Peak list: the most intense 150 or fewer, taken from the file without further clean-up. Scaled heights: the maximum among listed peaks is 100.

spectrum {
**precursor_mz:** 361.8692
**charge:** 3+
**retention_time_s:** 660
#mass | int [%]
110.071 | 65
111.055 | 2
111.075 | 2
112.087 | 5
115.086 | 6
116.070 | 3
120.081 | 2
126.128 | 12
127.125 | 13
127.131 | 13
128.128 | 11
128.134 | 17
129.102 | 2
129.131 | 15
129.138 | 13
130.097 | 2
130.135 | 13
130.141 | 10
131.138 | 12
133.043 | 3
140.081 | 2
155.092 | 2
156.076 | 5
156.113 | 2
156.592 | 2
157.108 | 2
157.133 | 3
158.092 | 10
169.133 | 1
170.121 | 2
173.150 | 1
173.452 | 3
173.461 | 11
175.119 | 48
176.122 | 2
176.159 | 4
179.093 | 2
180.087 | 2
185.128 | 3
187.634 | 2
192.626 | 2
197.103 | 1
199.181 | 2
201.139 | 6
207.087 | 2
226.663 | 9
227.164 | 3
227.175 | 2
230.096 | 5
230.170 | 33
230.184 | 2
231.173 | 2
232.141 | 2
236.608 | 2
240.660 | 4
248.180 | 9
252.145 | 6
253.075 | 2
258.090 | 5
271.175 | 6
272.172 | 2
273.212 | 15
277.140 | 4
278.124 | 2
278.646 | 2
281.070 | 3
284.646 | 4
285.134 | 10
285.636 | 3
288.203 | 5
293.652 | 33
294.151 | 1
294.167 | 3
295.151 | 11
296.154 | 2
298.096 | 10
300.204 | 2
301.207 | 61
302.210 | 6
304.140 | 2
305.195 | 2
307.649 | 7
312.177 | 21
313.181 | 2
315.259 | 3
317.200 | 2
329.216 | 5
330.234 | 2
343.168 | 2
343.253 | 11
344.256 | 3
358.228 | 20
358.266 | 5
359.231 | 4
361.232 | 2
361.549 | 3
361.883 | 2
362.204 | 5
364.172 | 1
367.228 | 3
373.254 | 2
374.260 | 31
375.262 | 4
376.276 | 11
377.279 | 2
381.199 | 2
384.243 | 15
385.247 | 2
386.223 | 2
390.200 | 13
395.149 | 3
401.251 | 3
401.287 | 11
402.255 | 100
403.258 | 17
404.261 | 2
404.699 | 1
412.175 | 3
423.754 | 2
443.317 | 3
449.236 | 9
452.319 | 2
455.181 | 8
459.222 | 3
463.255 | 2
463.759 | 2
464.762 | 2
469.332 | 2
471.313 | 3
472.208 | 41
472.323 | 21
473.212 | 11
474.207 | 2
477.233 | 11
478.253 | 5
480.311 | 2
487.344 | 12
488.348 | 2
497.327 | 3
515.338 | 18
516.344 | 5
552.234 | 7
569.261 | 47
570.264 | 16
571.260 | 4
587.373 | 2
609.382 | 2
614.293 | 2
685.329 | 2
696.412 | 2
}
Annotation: 175.119 = y1, 312.177 = y2, 156.592 = y2(2+), 472.208 = y3, 236.608 = y3(2+), 569.261 = y4, 285.134 = y4(2+), 301.207 = b1, 402.255 = b2, 515.338 = b3, 157.108 = y1-18, 158.092 = y1-17, 294.167 = y2-18, 295.151 = y2-17, 455.181 = y3-17, 552.234 = y4-17, 384.243 = b2-18, 497.327 = b3-18, 273.212 = a1, 374.260 = a2, 487.344 = a3, 230.096 = internal PC[Carbamidomethyl]-28, 258.090 = internal PC[Carbamidomethyl], 298.096 = internal C[Carbamidomethyl]H, 395.149 = internal PC[Carbamidomethyl]H, 110.071 = imm H, 112.087 = imm R-17, 133.043 = imm C(cam), 230.170 = cleaved tag, 126.128 = tag reporter, 127.125 = tag reporter, 127.131 = tag reporter, 128.128 = tag reporter, 128.134 = tag reporter, 129.131 = tag reporter, 129.138 = tag reporter, 130.135 = tag reporter, 130.141 = tag reporter, 131.138 = tag reporter, 111.075 = imm H 13C, 176.122 = y1 13C, 231.173 = cleaved tag 13C, 285.636 = y4(2+) 13C, 296.154 = y2-17 13C, 302.210 = b1 13C, 313.181 = y2 13C, 375.262 = a2 13C, 385.247 = b2-18 13C, 403.258 = b2 13C, 404.261 = b2 13C2, 473.212 = y3 13C, 488.348 = a3 13C, 516.344 = b3 13C, 570.264 = y4 13C
First choice: [TMT6plex]-ATLPC[Carbamidomethyl]HR
Probability correct: 99%
Other contenders: none found
Modified residues: a TMT 6/10/11-plex tag on the N-terminus and carbamidomethylation on C5 | Theoretical neutral mass: 1082.5858 Da | Mass error: -0.0 ppm | Bond coverage: 6 of 6 | Protein: Cilia- and flagella-associated protein 65 (CFAP65, Q6ZU64) | Taxon: Homo sapiens | Precursor neutral mass: 1082.586 Da | Order not shown by the fragments: none

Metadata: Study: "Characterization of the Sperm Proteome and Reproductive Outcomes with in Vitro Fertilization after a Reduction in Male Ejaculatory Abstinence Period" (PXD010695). The specimen is from Homo sapiens. Sample details: material: sperm from semen; clinical group: normal. Protein cleavage by trypsin. Acquired on Orbitrap Fusion with HCD.